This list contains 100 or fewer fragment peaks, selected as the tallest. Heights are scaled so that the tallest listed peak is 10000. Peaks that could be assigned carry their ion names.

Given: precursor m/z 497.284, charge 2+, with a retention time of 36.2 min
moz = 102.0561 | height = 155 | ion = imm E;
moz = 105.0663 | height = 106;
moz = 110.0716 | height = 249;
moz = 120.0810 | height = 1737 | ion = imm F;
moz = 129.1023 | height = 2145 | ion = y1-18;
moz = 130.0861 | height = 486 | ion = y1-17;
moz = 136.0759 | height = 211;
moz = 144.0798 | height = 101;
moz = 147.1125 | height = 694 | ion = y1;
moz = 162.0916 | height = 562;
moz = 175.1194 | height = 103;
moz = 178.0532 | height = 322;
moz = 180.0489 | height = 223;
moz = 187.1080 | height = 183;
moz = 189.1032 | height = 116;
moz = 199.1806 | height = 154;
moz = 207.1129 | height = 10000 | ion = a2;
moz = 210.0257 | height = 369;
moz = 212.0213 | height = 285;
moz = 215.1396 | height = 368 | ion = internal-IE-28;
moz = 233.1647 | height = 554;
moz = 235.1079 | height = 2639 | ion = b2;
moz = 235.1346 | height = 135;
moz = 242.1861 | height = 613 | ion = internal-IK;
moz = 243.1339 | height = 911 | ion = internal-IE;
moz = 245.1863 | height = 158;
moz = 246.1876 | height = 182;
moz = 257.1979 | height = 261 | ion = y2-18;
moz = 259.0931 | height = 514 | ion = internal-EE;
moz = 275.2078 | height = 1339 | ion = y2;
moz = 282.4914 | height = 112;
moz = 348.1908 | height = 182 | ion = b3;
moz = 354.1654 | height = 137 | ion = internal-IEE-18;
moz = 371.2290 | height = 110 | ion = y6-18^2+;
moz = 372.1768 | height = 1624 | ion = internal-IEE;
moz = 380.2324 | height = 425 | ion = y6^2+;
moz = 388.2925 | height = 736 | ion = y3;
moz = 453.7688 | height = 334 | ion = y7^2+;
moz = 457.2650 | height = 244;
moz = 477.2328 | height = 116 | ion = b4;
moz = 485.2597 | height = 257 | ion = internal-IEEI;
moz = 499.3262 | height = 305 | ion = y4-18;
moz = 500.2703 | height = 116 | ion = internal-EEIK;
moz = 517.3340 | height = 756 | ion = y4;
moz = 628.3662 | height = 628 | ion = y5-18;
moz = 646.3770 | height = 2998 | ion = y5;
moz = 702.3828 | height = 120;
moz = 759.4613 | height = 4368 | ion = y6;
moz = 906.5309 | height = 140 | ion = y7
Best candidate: SFIEEIKK [0.99]
Share of listed intensity explained: 89%; Backbone bonds with an ion: 7 of 7

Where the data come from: The digesting enzyme was trypsin. Fragment spectra were generated by HCD and measured on Q Exactive.